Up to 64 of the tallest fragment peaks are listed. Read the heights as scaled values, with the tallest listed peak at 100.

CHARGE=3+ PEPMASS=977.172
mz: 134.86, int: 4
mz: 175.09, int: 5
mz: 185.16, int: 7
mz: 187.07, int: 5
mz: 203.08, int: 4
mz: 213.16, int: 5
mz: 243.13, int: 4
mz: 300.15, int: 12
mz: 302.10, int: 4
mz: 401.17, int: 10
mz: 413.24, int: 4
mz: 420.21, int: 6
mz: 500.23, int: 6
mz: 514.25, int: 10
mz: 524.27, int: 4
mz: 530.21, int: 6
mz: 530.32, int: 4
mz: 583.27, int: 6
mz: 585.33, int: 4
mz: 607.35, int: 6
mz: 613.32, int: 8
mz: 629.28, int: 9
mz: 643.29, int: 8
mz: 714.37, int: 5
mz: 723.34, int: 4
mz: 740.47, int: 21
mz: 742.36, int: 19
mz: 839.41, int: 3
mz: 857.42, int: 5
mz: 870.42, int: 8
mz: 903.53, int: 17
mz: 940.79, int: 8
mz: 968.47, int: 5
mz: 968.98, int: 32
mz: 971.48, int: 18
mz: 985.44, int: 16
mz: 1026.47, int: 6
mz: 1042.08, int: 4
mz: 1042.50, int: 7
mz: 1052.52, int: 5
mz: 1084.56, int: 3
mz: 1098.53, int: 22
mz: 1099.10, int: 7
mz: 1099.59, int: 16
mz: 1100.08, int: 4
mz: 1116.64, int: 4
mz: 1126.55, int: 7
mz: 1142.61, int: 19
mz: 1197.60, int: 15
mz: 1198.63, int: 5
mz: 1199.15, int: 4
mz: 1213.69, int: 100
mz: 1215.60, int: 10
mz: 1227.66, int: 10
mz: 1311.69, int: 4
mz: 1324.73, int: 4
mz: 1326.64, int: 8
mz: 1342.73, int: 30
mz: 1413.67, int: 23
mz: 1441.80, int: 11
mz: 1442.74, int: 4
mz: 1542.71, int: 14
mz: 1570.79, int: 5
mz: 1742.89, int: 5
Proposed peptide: AMSDAGLSNSDIDEVILVGGSSRIPAVQK
P(correct): 60%
Annotated peaks: y20^2 1042.08, y21^2 1099.10, y22^2 1142.61, y23^2 1199.15, y24^2 1227.66, b2 203.08, y26-H2O^2 1311.69, a2 175.09, p-NH3^3 971.48, y21^2+i 1099.59
Probably co-isolated: IVGDEVEPNVYPIAQALK (2+, m/z 978.03): b2 213.16, b5 514.25, y5 530.32, b6 613.32, b7 742.36, b8 839.41, y8 903.53, b10 1052.52, y10 1116.64, y11 1213.69, y12 1342.73, y13 1441.80, y16 1742.89

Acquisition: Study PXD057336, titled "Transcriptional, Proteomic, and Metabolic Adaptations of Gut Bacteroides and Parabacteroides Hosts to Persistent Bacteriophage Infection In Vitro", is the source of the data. Digestion protease: trypsin. Run on Orbitrap Exploris 480, fragmented with HCD.